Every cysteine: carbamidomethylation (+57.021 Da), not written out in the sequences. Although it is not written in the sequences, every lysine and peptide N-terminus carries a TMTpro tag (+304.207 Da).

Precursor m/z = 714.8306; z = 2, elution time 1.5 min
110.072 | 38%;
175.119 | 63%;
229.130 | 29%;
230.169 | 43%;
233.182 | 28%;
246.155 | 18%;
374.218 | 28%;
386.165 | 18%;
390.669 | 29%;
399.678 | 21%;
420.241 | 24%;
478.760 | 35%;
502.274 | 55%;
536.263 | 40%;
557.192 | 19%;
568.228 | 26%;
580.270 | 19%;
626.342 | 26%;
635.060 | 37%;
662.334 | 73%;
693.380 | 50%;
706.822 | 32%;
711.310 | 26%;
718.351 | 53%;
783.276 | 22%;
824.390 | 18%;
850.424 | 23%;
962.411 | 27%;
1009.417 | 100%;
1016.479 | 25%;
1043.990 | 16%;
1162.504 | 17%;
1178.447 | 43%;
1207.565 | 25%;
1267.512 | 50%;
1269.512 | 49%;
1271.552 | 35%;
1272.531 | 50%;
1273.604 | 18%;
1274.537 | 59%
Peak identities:
1009.42 y8
175.12 y1
502.27 y4
718.35 y6
229.13 y2-NH3
374.22 y3
711.31 b3
420.24 b1
580.27 b2
386.17 internal-EQQ
246.16 y2
Sequence: DCMSEQQAR - confident
Modifications: only the fixed ones
Calculated monoisotopic mass: 1427.6458 Da
Mass error: +0.6 ppm
Matched intensity: 31%
Cleavages seen: 7 of 8
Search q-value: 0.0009
Taxon: Homo sapiens
Order not fixed by the main ion series: S4-E5

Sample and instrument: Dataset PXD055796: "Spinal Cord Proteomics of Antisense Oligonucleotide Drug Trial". The sample was prepared from Homo sapiens. Sample details: run type: fraction series; material: spinal cord tissue; extract: high-pH reversed-phase peptide fraction; fraction: 25. For digestion, trypsin was used. Run on Orbitrap Astral, fragmented with HCD.